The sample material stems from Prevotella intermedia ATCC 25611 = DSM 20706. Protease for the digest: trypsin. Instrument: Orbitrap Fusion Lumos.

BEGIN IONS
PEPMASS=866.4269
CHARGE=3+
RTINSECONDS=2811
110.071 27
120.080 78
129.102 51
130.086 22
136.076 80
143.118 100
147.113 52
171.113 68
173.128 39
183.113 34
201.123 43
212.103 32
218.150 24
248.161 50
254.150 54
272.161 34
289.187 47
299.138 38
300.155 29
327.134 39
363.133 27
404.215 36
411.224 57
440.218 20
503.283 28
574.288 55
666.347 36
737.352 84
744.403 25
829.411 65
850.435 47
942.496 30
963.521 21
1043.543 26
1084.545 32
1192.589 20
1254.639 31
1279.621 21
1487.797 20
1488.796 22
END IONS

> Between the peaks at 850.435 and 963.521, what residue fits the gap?
The peaks are 113.086 apart, matching leucine or isoleucine (L/I) with residue mass 113.084.

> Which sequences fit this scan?
ISALYEHGVNFSSNDLLYYYTK, 0.99

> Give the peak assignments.
110.071 -> H immonium, 120.080 -> F immonium, 129.102 -> y1-H2O, 130.086 -> y1-NH3, 136.076 -> Y immonium, 147.113 -> y1, 173.128 -> a2, 183.113 -> b2-H2O, 201.123 -> b2, 248.161 -> y2, 254.150 -> b3-H2O, 272.161 -> b3, 299.138 -> YY-CO internal, 327.134 -> YY internal, 411.224 -> y3, 440.218 -> LYY internal, 574.288 -> y4, 737.352 -> y5, 850.435 -> y6, 963.521 -> y7, 1084.545 -> b10, 1192.589 -> y9, 1279.621 -> y10

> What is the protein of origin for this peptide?
SIMPL domain-containing protein (PI172_0031, A0AAD1F612), residues 150 to 171; the same sequence is also encoded elsewhere (other genes: 6).